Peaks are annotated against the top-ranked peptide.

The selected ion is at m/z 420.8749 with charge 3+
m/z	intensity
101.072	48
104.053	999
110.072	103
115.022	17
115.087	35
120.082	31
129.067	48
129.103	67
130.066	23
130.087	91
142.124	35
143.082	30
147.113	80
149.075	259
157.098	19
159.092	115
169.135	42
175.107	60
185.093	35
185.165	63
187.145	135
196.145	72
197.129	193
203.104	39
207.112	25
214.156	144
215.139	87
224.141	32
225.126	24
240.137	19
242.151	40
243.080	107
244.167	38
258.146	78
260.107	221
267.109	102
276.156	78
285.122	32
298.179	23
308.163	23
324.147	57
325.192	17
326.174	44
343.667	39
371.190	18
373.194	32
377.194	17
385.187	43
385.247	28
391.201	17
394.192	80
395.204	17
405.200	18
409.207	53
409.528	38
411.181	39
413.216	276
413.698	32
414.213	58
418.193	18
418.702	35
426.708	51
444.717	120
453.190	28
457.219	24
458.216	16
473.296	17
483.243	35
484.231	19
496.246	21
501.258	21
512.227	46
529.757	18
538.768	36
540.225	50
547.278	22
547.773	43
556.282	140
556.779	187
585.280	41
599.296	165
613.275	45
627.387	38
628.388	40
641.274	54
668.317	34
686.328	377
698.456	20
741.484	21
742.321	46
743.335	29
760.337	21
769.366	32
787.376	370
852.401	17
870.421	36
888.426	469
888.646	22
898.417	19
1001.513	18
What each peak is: y1+ (147.113), y2+ (276.156), y3+ (413.216), y3++ (207.112), y4+ (599.296), y5+ (686.328), y5++ (343.667), y6+ (787.376), y6++ (394.192), y7+ (888.426), y7++ (444.717), y8+ (1001.513), y8++ (501.258), y9+++ (377.194), b2+ (260.107), b3+ (373.194), y1-H2O+ (129.103), y1-NH3+ (130.087), y2-H2O+ (258.146), y3-H2O+ (395.204), y5-H2O+ (668.317), y6-H2O+ (769.366), y6-H2O++ (385.187), y7-H2O+ (870.421), y9-H2O++ (556.282), y9-NH3++ (556.779), b2-NH3+ (243.080), b8-H2O++ (484.231), TT-CO internal (175.107), TT-H2O internal (185.093), IT-CO internal (187.145), IT-H2O internal (197.129), TT internal (203.104), QI-CO internal (214.156), IT internal (215.139), QI internal (242.151), HE internal (267.109), WH internal (324.147), SWH internal (411.181), WHE internal (453.190), TSWH internal (512.227), SWHE internal (540.225), Q immonium (101.072), M immonium (104.053), H immonium (110.072), W immonium (159.092)
Best hit: MQITTSWHEK (prob. 99%)
Calculated mass: 1259.5969 Da
Mass error: +4.8 ppm
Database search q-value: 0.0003
Measured neutral mass: 1259.603 Da
Specificity: one end was not made by the enzyme

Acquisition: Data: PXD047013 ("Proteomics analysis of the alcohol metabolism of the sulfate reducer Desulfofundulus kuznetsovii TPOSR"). Sample from Desulfofundulus sp. TPOSR. Sample conditions: strain: TPOSR (DSM 110707); genome: GCF_011393055.1; material: cells; treatment: lactate (20 mM) as electron donor; time: mid-exponential phase. Proteins were proteolysed with trypsin. The peptide ions were fragmented by HCD; the mass spectrometer was Orbitrap Exploris 480.